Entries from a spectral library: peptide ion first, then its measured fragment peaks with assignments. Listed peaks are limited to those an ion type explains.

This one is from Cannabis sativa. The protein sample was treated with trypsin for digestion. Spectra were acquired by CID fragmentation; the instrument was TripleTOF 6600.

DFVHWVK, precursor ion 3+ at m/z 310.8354
110.072 2 immonium H
120.082 8 immonium F
129.104 3 y1-H2O
130.088 3 y1-NH3
147.113 8 y1
209.139 1 int. VH-CO
219.149 2 int. FV-CO
235.110 43 a2
237.136 8 int. VH
247.146 1 int. FV
263.104 7 b2
285.165 35 y4++
304.831 2 p-H2O+++
324.145 2 int. HW
334.700 100 y5++
408.238 12 y6++
423.217 4 int. VHW
432.262 9 y3
569.326 13 y4
Probability correct: 0.98

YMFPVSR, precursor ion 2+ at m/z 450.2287
120.083 10 immonium F
136.076 16 immonium Y
229.643 3 y4++
262.154 4 y2
267.116 61 a2
295.111 26 b2
303.176 12 y5++
344.194 3 y3-NH3
361.223 3 y3
442.178 4 b3
458.270 80 y4
587.336 3 y5-H2O
588.312 3 y5-NH3
605.337 100 y5
736.390 19 y6
Probability correct: 0.90